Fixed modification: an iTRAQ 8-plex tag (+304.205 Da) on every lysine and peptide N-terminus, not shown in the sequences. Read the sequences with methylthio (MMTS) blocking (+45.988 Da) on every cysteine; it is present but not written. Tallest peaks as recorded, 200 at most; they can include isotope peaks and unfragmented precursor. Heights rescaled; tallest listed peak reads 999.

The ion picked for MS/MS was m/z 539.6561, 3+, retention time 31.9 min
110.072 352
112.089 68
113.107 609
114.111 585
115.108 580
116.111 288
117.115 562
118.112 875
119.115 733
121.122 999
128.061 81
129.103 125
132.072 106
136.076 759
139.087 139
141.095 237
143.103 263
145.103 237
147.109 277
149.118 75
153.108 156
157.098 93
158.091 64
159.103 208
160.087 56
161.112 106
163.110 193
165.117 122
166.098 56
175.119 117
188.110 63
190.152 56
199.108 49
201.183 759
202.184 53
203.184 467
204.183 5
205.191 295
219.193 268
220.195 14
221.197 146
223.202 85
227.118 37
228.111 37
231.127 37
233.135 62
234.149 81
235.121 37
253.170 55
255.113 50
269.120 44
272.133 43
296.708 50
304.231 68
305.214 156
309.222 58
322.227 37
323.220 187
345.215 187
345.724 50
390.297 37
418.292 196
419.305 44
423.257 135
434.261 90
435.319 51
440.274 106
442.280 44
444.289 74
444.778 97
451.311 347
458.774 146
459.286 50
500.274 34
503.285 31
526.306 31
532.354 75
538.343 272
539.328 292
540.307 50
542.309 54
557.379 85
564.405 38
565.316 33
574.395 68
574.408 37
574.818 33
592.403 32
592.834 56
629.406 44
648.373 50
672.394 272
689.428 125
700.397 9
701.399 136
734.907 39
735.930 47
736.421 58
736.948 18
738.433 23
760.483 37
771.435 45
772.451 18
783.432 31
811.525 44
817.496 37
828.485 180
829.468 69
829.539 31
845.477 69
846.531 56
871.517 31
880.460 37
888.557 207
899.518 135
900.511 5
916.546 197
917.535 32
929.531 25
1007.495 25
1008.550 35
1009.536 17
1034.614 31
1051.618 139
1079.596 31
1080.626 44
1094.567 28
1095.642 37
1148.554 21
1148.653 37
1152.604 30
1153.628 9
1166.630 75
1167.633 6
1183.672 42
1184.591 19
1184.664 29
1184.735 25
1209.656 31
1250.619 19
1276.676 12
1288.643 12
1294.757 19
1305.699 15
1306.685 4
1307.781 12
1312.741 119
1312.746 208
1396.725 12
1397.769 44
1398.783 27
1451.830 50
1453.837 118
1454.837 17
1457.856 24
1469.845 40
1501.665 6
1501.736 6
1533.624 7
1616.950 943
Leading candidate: LRDVGAYSK - 0.99
Mods: only the fixed ones; Formula: C58[13C]14H121N19[15N]2O20; Error: -2.6 ppm; Share of listed intensity explained: 48%; Source protein: Plectin (PLEC, Q15149); Position in protein: 4562-4570; Species: Homo sapiens; Precursor neutral mass: 1615.946 Da
Interpreted peaks: 113.107 = reporter ion | 114.111 = reporter ion | 115.108 = reporter ion | 116.111 = reporter ion | 117.115 = reporter ion | 118.112 = reporter ion | 119.115 = reporter ion | 121.122 = reporter ion | 136.076 = Imm-Y | 345.215 = b3^2 | 390.297 = a1 | 418.292 = b1 | 423.257 = b5^2 | 451.311 = y1 | 458.774 = b6^2 | 557.379 = b2-NH3 | 574.395 = b2 | 574.818 = b8-H2O^2 | 672.394 = b3-NH3 | 689.428 = b3 | 701.399 = y3 | 772.451 = y4 | 828.485 = b5-NH3 | 829.468 = y5 | 899.518 = b6-NH3 | 916.546 = b6 | 1051.618 = a7 | 1079.596 = b7 | 1148.653 = b8-H2O | 1166.630 = b8 | 1167.633 = b8 M+1 | 1616.950 = precursor

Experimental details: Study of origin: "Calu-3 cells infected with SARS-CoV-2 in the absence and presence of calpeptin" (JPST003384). Sample source (organism): Homo sapiens. Experimental condition: strain: Calu-3; material: cells. enzyme=trypsin. Spectra from TripleTOF 5600.